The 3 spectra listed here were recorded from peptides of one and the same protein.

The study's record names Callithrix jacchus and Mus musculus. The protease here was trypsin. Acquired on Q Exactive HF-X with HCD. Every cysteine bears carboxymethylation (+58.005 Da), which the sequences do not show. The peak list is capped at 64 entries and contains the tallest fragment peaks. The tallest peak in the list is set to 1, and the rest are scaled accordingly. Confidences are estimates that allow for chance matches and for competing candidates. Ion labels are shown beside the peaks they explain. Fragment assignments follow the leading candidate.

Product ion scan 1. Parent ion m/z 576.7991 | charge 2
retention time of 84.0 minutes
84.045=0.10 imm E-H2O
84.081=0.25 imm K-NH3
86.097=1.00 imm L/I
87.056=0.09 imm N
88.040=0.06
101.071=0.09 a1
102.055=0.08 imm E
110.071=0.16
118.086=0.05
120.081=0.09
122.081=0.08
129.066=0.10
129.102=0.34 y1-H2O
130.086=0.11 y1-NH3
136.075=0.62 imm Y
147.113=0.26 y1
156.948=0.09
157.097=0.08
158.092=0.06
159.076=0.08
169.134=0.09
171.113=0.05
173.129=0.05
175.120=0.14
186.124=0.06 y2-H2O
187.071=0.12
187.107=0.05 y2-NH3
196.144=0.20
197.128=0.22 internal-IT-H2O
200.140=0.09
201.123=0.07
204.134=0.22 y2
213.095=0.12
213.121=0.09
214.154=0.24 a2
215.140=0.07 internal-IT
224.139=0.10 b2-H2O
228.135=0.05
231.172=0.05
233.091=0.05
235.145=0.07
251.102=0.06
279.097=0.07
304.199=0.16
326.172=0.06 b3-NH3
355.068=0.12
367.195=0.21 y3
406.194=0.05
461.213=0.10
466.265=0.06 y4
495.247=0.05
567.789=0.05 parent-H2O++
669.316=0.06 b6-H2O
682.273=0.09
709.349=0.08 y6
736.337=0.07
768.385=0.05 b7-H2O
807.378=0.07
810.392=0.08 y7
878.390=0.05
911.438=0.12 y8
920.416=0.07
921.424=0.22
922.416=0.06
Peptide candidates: {"QITTNEVYGK": "99%"}

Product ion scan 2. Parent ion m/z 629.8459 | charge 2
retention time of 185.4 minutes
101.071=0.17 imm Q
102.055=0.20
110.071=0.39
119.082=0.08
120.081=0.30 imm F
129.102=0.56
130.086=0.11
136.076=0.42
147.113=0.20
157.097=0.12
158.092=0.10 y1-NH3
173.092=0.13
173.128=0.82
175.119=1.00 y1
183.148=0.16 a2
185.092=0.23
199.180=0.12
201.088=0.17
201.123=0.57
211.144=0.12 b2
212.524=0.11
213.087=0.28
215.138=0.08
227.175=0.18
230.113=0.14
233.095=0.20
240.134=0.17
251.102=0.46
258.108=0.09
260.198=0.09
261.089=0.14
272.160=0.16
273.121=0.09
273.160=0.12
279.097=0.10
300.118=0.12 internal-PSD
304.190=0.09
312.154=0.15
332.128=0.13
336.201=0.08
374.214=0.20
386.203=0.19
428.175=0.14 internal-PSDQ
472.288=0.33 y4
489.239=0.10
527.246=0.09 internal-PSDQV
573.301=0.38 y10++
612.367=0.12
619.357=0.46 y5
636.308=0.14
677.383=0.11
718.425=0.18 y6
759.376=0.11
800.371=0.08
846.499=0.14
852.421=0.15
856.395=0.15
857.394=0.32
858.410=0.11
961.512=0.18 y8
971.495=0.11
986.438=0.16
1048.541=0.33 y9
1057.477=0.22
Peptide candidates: {"IPSDQVFPTVR": "99%"}
Likely interfering peptide: SLAEGYFDAAGR, 2+, precursor 628.80. Ions: 201.123 (b2), 272.160 (b3), 374.214 (y4), 489.239 (y5), 636.308 (y6), 856.395 (y8)

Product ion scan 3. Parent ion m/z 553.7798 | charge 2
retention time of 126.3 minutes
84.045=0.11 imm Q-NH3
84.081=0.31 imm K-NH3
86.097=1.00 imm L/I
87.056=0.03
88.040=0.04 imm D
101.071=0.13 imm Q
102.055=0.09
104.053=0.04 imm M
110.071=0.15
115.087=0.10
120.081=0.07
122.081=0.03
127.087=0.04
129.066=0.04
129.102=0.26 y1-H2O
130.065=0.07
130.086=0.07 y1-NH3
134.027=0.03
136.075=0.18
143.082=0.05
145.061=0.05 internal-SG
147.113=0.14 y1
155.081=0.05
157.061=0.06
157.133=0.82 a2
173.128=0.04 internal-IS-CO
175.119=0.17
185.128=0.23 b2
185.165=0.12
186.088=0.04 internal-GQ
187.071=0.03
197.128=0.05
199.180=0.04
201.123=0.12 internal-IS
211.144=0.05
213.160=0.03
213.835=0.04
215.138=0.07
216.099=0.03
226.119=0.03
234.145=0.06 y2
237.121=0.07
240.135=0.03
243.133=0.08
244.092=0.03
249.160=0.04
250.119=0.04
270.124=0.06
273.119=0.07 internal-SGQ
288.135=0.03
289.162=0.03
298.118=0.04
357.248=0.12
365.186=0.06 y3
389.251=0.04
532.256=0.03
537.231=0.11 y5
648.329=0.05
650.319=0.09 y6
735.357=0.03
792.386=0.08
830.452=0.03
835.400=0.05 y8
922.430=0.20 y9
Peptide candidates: {"AISGQLGDMSK": "99%"}

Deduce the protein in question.
Protein piccolo (PCLO, F7GR19, Callithrix jacchus).